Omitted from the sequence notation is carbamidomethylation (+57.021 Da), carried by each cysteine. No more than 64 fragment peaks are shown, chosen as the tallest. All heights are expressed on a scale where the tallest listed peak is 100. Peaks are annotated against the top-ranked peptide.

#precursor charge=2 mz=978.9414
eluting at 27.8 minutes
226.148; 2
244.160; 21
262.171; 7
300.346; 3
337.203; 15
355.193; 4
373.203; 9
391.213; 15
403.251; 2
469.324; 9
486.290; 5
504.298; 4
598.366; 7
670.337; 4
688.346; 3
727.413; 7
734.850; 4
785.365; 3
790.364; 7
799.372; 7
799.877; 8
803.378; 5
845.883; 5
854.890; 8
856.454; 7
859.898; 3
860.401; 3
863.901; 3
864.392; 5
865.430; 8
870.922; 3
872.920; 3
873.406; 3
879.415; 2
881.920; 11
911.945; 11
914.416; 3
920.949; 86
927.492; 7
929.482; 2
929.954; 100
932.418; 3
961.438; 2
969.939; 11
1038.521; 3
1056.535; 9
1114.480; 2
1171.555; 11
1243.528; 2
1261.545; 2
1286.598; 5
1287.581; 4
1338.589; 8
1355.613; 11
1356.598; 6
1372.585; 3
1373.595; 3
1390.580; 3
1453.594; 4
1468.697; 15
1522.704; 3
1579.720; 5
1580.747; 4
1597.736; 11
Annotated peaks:
m/z 337.203: y3
m/z 469.324: y4
m/z 598.366: y5
m/z 727.413: y6
m/z 856.454: y7
m/z 927.492: y8
m/z 1056.535: y9
m/z 1171.555: y10
m/z 1286.598: y11
m/z 1453.594: y12
m/z 914.416: y15++
m/z 262.171: b2
m/z 391.213: b3
m/z 504.298: b4
m/z 1038.521: y9-H2O
m/z 1355.613: y12-H3PO4
m/z 1468.697: y13-H3PO4
m/z 734.850: y13-H3PO4++
m/z 1597.736: y14-H3PO4
m/z 799.372: y14-H3PO4++
m/z 865.430: y15-H3PO4++
m/z 244.160: b2-H2O
m/z 373.203: b3-H2O
m/z 486.290: b4-H2O
m/z 688.346: b6-H3PO4
m/z 803.378: b7-H3PO4
m/z 932.418: b8-H3PO4
m/z 1261.545: b11-H3PO4
m/z 1390.580: b12-H3PO4
m/z 1522.704: b13-H3PO4
m/z 1579.720: b14-H3PO4
m/z 790.364: b14-H3PO4++
m/z 854.890: b15-H3PO4++
m/z 929.954: p-H3PO4++
m/z 969.939: p-H2O++
m/z 799.877: y14-H3PO4++ 13C
Proposed peptide: EK(+4)EIS(ph)DDEAEEEK(+4)GEK(+4)
Reliability: 99%
Mods: a SILAC label on K2, phosphorylation on S5, a SILAC label on K13 and a SILAC label on K16
Explained intensity: 65%
Neutral mass: 1955.868 Da

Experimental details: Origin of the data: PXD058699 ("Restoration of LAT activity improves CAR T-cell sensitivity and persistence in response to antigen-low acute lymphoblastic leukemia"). The material is from Homo sapiens. Experimental condition: strain: Jurkat (CD22BBz CAR clone) co-incubated with NALM6; material: cells; time: 15 min co-incubation; extract: phosphopeptides (TiO2 and Fe-NTA enrichment); fraction: high pH fraction 11. Protease for the digest: trypsin. These are HCD spectra acquired on Q Exactive HF-X.